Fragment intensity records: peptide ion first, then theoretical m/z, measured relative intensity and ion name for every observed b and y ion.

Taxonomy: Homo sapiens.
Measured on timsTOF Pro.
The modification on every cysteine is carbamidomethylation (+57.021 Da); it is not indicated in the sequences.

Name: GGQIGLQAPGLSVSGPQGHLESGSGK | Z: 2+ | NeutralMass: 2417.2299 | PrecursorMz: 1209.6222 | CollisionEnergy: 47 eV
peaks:
#1 [413.214, 597] = b5
#2 [435.220, 305] = y5
#3 [526.298, 560] = b6
#4 [564.262, 609] = y6
#5 [654.357, 329] = b7
#6 [677.346, 999] = y7
#7 [725.394, 585] = b8
#8 [814.405, 256] = y8
#9 [822.447, 414] = b9
#10 [992.552, 122] = b11
#11 [1079.584, 414] = b12
#12 [1153.560, 134] = y12
#13 [1240.592, 524] = y13
#14 [1339.660, 280] = y14
#15 [1596.798, 658] = y17
#16 [1693.850, 280] = y18
//

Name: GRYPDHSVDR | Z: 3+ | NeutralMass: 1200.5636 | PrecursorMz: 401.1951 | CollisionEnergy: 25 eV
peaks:
#1 [214.130, 528] = b2
#2 [290.146, 217] = y2
#3 [307.156, 355] = y5^2
#4 [363.670, 963] = b6^2
#5 [364.670, 470] = y6^2
#6 [377.193, 427] = b3
#7 [389.214, 362] = y3
#8 [476.246, 999] = y4
#9 [494.728, 340] = y8^2
#10 [514.233, 311] = b9^2
#11 [589.273, 594] = b5
#12 [613.305, 369] = y5
#13 [726.332, 181] = b6
#14 [728.332, 369] = y6
#15 [825.385, 181] = y7
//

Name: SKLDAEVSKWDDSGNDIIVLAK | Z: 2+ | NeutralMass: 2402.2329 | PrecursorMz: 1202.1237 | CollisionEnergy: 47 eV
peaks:
#1 [331.234, 626] = y3
#2 [430.302, 906] = y4
#3 [444.245, 573] = b4
#4 [515.282, 280] = b5
#5 [644.325, 266] = b6
#6 [656.471, 533] = y6
#7 [743.393, 573] = b7
#8 [958.520, 999] = b9
#9 [1144.621, 160] = y11
#10 [1445.727, 306] = y13
//

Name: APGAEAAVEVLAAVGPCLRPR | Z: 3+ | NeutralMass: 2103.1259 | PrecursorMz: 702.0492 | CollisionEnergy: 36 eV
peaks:
#1 [226.119, 999] = b3
#2 [297.156, 403] = b4
#3 [399.724, 386] = y6^2
#4 [426.198, 588] = b5
#5 [428.235, 479] = y7^2
#6 [477.769, 764] = y8^2
#7 [497.235, 369] = b6
#8 [548.806, 84] = y10^2
#9 [568.273, 437] = b7
#10 [605.348, 311] = y11^2
#11 [654.882, 479] = y12^2
#12 [701.388, 403] = y5
#13 [719.403, 839] = y13^2
#14 [768.938, 688] = y14^2
#15 [796.384, 260] = b9
#16 [798.440, 369] = y6
#17 [804.456, 378] = y15^2
#18 [839.975, 470] = y16^2
#19 [855.462, 403] = y7
#20 [895.452, 193] = b10
#21 [904.496, 730] = y17^2
#22 [940.015, 428] = y18^2
#23 [965.514, 92] = b20^2
#24 [968.525, 588] = y19^2
#25 [1008.536, 705] = b11
#26 [1017.052, 487] = y20^2
#27 [1025.567, 579] = y9
#28 [1096.604, 201] = y10
#29 [1209.688, 277] = y11
//

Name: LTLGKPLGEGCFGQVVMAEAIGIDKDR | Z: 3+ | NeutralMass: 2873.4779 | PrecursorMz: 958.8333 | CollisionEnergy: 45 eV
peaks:
#1 [408.732, 213] = y7^2
#2 [418.241, 978] = y3
#3 [508.772, 680] = y9^2
#4 [544.291, 213] = y10^2
#5 [646.352, 213] = y5
#6 [703.373, 553] = y6
#7 [723.476, 213] = b7
#8 [729.874, 808] = b14^2
#9 [816.457, 680] = y7
#10 [887.495, 914] = y8
#11 [1016.537, 213] = y9
#12 [1030.021, 999] = b20^2
#13 [1076.512, 446] = y20^2
#14 [1087.574, 489] = y10
#15 [1181.580, 786] = y22^2
//

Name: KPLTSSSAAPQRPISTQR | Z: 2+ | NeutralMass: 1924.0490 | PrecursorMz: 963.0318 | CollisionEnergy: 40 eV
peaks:
#1 [339.239, 980] = b3
#2 [614.351, 698] = b6
#3 [701.394, 396] = y6
#4 [843.457, 829] = b9
#5 [1153.644, 999] = y10
//

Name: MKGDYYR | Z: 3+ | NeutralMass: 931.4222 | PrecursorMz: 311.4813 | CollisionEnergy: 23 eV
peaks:
#1 [260.143, 218] = b2
#2 [317.164, 45] = b3
#3 [338.182, 999] = y2
#4 [432.191, 422] = b4
#5 [501.246, 459] = y3
#6 [616.273, 50] = y4
#7 [673.294, 263] = y5
//

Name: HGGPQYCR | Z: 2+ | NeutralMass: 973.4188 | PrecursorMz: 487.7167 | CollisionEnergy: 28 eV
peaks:
#1 [252.109, 91] = b3
#2 [335.150, 87] = y2
#3 [477.220, 129] = b5
#4 [498.213, 230] = y3
#5 [626.271, 32] = y4
#6 [640.284, 226] = b6
#7 [723.324, 271] = y5
#8 [780.346, 517] = y6
#9 [800.314, 226] = b7
#10 [837.367, 999] = y7
//

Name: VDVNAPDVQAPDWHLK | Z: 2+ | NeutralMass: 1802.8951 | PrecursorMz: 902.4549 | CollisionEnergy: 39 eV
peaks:
#1 [215.103, 373] = b2
#2 [260.197, 180] = y2
#3 [314.171, 693] = b3
#4 [397.256, 306] = y3
#5 [428.214, 426] = b4
#6 [499.251, 853] = b5
#7 [583.335, 213] = y4
#8 [596.304, 493] = b6
#9 [698.362, 306] = y5
#10 [711.331, 679] = b7
#11 [795.415, 999] = y6
#12 [810.399, 366] = b8
#13 [866.452, 919] = y7
#14 [938.458, 380] = b9
#15 [994.510, 573] = y8
#16 [1009.495, 280] = b10
#17 [1093.579, 266] = y9
#18 [1106.548, 406] = b11
#19 [1208.606, 320] = y10
#20 [1305.659, 493] = y11
#21 [1657.797, 320] = b15
//

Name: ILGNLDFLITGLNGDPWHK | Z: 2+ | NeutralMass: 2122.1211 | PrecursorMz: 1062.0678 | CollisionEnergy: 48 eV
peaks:
#1 [398.240, 227] = b4
#2 [511.324, 477] = b5
#3 [567.304, 568] = y4
#4 [626.351, 272] = b6
#5 [739.352, 227] = y6
#6 [773.419, 999] = b7
#7 [886.503, 477] = b8
#8 [966.479, 681] = y8
#9 [999.587, 568] = b9
#10 [1023.501, 704] = y9
#11 [1237.632, 250] = y11
//

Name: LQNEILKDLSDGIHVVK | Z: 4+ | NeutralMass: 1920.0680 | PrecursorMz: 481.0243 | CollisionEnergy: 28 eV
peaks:
#1 [241.658, 999] = y4^2
#2 [242.150, 474] = b2
#3 [246.181, 276] = y2
#4 [326.711, 241] = y6^2
#5 [345.250, 740] = y3
#6 [356.193, 181] = b3
#7 [384.224, 267] = y7^2
#8 [427.740, 362] = y8^2
#9 [482.309, 904] = y4
#10 [484.282, 327] = y9^2
#11 [485.235, 370] = b4
#12 [598.320, 103] = b5
#13 [605.843, 603] = y11^2
#14 [652.414, 456] = y6
#15 [662.385, 680] = y12^2
#16 [663.849, 258] = b12^2
#17 [718.927, 413] = y13^2
#18 [767.441, 344] = y7
#19 [783.448, 491] = y14^2
#20 [838.454, 706] = b15^2
#21 [840.470, 560] = y15^2
#22 [854.473, 577] = y8
#23 [887.989, 95] = b16^2
#24 [954.525, 95] = b8
#25 [967.557, 95] = y9
#26 [1082.584, 456] = y10
//

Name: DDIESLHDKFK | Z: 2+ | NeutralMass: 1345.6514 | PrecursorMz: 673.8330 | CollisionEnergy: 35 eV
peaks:
#1 [231.061, 172] = b2
#2 [294.181, 216] = y2
#3 [344.145, 278] = b3
#4 [422.276, 766] = y3
#5 [473.188, 344] = b4
#6 [537.303, 588] = y4
#7 [560.220, 411] = b5
#8 [673.304, 427] = b6
#9 [674.362, 999] = y5
#10 [787.446, 716] = y6
#11 [810.363, 228] = b7
#12 [874.478, 527] = y7
#13 [925.390, 272] = b8
#14 [1003.521, 239] = y8
#15 [1053.485, 261] = b9
#16 [1116.605, 133] = y9
#17 [1200.553, 122] = b10
//

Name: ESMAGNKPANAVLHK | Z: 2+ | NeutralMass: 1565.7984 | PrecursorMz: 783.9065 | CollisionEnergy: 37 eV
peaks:
#1 [284.172, 266] = y2
#2 [397.256, 322] = y3
#3 [419.159, 328] = b4
#4 [496.324, 222] = y4
#5 [590.224, 394] = b6
#6 [681.404, 205] = y6
#7 [718.319, 261] = b7
#8 [752.441, 200] = y7
#9 [849.494, 999] = y8
#10 [977.589, 222] = y9
#11 [1071.489, 128] = b11
#12 [1091.632, 61] = y10
#13 [1148.653, 133] = y11
#14 [1170.557, 155] = b12
#15 [1219.691, 117] = y12
#16 [1283.641, 133] = b13
//

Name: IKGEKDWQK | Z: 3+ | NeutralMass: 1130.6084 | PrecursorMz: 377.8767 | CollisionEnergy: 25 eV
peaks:
#1 [275.171, 999] = y2
#2 [352.690, 432] = y5^2
#3 [461.251, 679] = y3
#4 [509.769, 703] = y8^2
#5 [576.278, 691] = y4
#6 [704.373, 839] = y5
#7 [890.437, 296] = y7
//